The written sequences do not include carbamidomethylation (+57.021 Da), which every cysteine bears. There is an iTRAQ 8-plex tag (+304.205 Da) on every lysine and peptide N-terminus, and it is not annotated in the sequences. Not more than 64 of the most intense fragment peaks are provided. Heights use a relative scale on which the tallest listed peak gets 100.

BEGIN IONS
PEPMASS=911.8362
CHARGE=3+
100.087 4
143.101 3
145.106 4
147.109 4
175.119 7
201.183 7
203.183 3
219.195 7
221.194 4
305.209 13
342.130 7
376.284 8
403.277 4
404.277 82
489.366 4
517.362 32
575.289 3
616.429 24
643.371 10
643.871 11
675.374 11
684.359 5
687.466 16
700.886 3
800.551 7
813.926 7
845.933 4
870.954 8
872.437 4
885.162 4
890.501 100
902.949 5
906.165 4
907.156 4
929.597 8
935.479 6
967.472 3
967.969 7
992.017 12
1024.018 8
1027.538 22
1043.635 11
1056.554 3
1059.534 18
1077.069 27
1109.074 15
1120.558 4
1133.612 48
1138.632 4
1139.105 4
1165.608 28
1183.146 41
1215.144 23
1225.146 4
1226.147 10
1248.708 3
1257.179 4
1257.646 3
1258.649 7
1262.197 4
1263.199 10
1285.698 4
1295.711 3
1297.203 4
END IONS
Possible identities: {"VIVAIENPEDVIAISARPYGM[Oxidation]R": "strong"}
PTMs: oxidation on M21; Share of listed intensity explained: 75%; Bond coverage: 9 of 21; Organism: Phaeodactylum tricornutum; Precursor neutral mass: 2732.487 Da
Annotated peaks:
890.501 → precursor-CH4SO+++
404.277 → b1
1133.612 → y21-CH4SO++
517.362 → b2
1165.608 → y21++
1077.069 → y20-CH4SO++
616.429 → b3
1027.538 → y19-CH4SO++
1059.534 → y19++
687.466 → b4
1109.074 → y20++
305.209 → cleaved tag
992.017 → y18-CH4SO++
675.374 → y12++
1043.635 → b7
643.871 → y12-CH4SO++ iso1
643.371 → y12-CH4SO++
376.284 → a1
929.597 → b6
870.954 → y16-CH4SO++
1024.018 → y18++
175.119 → y1
800.551 → b5
342.130 → int. PED
967.969 → y17++ iso1
813.926 → y15-CH4SO++
935.479 → y17-CH4SO++
902.949 → y16++
1120.558 → y10-NH3
906.165 → precursor-NH3+++
845.933 → y15++
489.366 → a2
967.472 → y17++
575.289 → y5-CH4SO

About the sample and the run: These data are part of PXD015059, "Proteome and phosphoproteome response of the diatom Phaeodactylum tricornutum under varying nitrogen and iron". Taxon: Phaeodactylum tricornutum. Experimental condition: material: cells. Digestion protease: trypsin. These spectra were measured on LTQ Orbitrap Velos.